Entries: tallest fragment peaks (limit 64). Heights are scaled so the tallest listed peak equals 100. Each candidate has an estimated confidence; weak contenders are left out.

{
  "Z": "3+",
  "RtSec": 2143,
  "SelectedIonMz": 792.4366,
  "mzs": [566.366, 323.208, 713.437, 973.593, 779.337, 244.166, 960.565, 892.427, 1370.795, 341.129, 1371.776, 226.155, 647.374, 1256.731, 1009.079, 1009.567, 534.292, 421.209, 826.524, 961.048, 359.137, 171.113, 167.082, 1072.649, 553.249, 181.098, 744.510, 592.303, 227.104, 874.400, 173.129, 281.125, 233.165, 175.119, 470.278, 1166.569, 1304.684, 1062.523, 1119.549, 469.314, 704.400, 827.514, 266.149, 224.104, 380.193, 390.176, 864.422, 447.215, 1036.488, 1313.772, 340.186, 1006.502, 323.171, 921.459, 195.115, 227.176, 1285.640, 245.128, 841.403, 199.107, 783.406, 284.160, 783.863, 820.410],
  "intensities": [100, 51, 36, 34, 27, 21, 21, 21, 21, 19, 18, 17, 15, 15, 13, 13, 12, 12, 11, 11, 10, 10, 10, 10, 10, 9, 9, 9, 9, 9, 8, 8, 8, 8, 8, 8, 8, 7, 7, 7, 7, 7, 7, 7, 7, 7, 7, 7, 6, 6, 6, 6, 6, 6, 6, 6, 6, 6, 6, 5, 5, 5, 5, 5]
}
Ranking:
1) PTC[Carbamidomethyl]PPPELLGGPSVFIFPPKPK, 0.99
PTMs: carbamidomethylation on C3; Formula: C114H175N25O28S; Theoretical neutral mass: 2374.2759 Da; Error: +5.1 ppm; Precursor neutral mass: 2374.288 Da; Residues whose order the peaks leave open: P1-T2, P6-E7, P12-S13, P19-K20, P21-K22
Labelled peaks: 566.366 -> y(5), 323.208 -> internal PPK, 713.437 -> y(6), 973.593 -> y(8), 779.337 -> b(7), 244.166 -> y(2), 960.565 -> y(18)(2+), 892.427 -> b(8), 1370.795 -> y(13), 341.129 -> b(3)-18, 226.155 -> y(2)-18, 647.374 -> internal PPPELL, 1256.731 -> y(11), 1009.079 -> y(19)(2+), 534.292 -> internal PPPEL, 421.209 -> internal PPPE, 826.524 -> y(7), 359.137 -> b(3), 171.113 -> a(2), 1072.649 -> y(9), 553.249 -> b(5), 181.098 -> b(2)-18, 227.104 -> internal PE, 874.400 -> b(8)-18, 470.278 -> internal FPPK, 1062.523 -> b(10), 1119.549 -> b(11), 469.314 -> y(4), 266.149 -> internal PSV-18, 864.422 -> a(8), 1313.772 -> y(12), 340.186 -> internal PEL, 195.115 -> internal PP, 227.176 -> internal LL, 1285.640 -> b(13)-18, 245.128 -> internal FP, 199.107 -> b(2), 284.160 -> internal PSV

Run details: This sample is of Toxoplasma gondii RH origin. Sample conditions: strain: RH TIR1; material: tachyzoites grown in human foreskin fibroblasts; genotype: VMP1 auxin-inducible degron, HA-tagged; treatment: no auxin (IAA); time: 48 h post-infection; extract: anti-HA immunoprecipitate. The protease here was trypsin. Instrument = Q Exactive HF; fragmentation = HCD.